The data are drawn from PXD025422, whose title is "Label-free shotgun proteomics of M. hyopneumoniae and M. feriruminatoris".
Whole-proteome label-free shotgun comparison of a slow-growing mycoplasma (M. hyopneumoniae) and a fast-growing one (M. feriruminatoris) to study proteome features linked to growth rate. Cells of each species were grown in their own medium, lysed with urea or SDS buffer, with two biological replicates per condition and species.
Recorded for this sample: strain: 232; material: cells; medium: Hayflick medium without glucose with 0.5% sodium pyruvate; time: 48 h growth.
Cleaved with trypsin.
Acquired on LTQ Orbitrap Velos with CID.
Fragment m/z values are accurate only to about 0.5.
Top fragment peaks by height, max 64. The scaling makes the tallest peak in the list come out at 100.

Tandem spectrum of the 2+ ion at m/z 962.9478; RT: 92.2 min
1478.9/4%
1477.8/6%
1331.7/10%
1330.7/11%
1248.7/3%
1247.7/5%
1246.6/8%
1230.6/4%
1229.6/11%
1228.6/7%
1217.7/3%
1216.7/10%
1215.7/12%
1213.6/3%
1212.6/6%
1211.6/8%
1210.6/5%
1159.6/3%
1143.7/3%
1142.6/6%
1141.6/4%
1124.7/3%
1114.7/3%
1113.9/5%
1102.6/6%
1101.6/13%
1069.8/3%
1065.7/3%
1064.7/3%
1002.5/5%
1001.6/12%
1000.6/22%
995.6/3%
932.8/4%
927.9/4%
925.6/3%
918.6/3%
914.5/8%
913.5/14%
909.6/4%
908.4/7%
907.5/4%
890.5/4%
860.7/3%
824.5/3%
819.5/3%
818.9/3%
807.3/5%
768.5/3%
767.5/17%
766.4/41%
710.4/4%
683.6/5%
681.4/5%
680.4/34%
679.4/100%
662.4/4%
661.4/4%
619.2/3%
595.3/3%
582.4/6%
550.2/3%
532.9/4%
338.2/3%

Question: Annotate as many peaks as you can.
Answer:
338.2,y2
582.4,y4
595.3,b5
661.4,y5-H2O
679.4,y5
680.4,y5 isotope
710.4,b6
766.4,y6
767.5,y6 isotope
824.5,b7
907.5,b8-H2O
908.4,b8-NH3
909.6,b8-NH3 isotope
913.5,y7
914.5,y7 isotope
925.6,b8
1000.6,y8
1001.6,y8 isotope
1101.6,y9
1102.6,y9 isotope
1141.6,b10-H2O
1142.6,b10-NH3
1143.7,b10-NH3 isotope
1159.6,b10
1215.7,y10
1216.7,y10 isotope
1228.6,b11-H2O
1229.6,b11-NH3
1230.6,b11-NH3 isotope
1246.6,b11
1247.7,b11 isotope
1330.7,y11
1331.7,y11 isotope
1477.8,y12
1478.9,y12 isotope

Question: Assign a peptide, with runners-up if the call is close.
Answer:
1) IGYNFDNTSFSPPFYR, 0.99

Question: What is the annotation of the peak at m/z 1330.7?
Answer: The peak at m/z 1330.7 is the ion y11, which here means the last 11 residues (DNTSFSPPFYR), charge 1+.

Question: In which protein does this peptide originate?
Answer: Phenylalanine--tRNA ligase beta subunit (pheT, Q601U6, Mesomycoplasma hyopneumoniae), residues 421 to 436.

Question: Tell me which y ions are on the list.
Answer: y2, y4, y5, y6, y7, y8, y9, y10, y11 and y12.

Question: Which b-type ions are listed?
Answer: b5, b6, b7, b8, b10 and b11.